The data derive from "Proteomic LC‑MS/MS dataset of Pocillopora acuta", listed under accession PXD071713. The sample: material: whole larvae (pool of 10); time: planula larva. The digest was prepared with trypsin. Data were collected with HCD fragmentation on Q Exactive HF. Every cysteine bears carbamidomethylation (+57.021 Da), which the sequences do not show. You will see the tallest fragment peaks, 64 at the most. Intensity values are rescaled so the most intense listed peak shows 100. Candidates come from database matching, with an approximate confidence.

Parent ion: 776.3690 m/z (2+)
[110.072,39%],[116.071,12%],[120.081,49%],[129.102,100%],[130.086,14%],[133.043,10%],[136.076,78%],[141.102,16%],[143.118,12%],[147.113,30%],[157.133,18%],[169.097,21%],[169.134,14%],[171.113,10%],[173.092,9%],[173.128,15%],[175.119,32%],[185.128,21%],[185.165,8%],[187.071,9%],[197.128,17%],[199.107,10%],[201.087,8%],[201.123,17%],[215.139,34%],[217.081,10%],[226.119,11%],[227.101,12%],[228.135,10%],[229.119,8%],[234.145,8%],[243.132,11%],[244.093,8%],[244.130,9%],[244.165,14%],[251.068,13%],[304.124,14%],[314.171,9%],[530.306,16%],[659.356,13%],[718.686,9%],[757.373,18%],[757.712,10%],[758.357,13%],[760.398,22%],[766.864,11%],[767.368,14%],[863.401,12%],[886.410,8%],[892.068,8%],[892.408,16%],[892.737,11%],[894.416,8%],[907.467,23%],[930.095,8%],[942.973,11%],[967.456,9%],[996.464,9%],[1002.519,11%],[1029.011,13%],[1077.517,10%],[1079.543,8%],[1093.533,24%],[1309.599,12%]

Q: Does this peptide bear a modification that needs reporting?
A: No reportable modification.

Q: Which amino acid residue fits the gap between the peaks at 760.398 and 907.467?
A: With a residue mass of 147.068, phenylalanine (F) matches the gap of 147.069.

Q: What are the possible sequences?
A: ELSEGEFTEGANIR - confident

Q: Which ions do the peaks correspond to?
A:
y1 +R: 175.119
y5: 530.306
y6 +E: 659.356
y7 +T: 760.398
y8 +F: 907.467
y10 +GE: 1093.533
y12 +SE: 1309.599
b2 +EL: 243.132
a2: 215.139
parent-H2O²⁺: 767.368
imm. F: 120.081